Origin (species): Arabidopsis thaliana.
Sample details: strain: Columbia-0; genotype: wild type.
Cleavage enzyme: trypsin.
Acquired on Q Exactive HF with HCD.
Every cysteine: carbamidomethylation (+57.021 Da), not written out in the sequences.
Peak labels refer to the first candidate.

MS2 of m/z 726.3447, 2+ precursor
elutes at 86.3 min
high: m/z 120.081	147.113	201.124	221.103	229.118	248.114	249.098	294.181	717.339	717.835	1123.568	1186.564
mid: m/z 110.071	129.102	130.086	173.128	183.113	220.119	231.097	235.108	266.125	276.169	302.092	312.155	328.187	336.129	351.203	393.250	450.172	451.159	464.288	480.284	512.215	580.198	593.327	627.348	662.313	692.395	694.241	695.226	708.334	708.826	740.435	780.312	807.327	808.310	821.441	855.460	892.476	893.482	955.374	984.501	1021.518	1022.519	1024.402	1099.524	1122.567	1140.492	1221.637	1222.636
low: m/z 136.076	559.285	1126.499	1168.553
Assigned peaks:
147.113 → y(1)
294.181 → y(2)
393.250 → y(3)
480.284 → y(4)
627.348 → y(5)
740.435 → y(6)
855.460 → y(7)
984.501 → y(8)
1099.524 → y(9)
1186.564 → y(10)
662.313 → y(11)++
266.125 → b(2)
129.102 → y(1)-H2O
130.086 → y(1)-NH3
276.169 → y(2)-H2O
1168.553 → y(10)-H2O
248.114 → b(2)-H2O
249.098 → b(2)-NH3
336.129 → b(3)-NH3
450.172 → b(4)-H2O
451.159 → b(4)-NH3
580.198 → b(5)-NH3
694.241 → b(6)-H2O
695.226 → b(6)-NH3
807.327 → b(7)-H2O
808.310 → b(7)-NH3
955.374 → b(8)-NH3
1140.492 → b(10)-H2O
717.339 → prec-H2O++
717.835 → prec-NH3++
235.108 → internal FS
110.071 → Imm-H
120.081 → Imm-F
Peptide matches:
  QHSDEDIFSVFK (confidence 0.99)
Elemental formula: C65H94N16O22 | Matched intensity: 56% | Bonds covered: 11 of 11 | Species: Arabidopsis thaliana | Order not shown by the fragments: none
Likely also present: VEVTEAEVELGFK [z=2] - b(2) 229.118, b(3) 328.187, y(3) 351.203, y(4) 464.288, y(5) 593.327, y(6) 692.395, y(7) 821.441, y(8) 892.476, y(9) 1021.518, y(10) 1122.567, y(11) 1221.637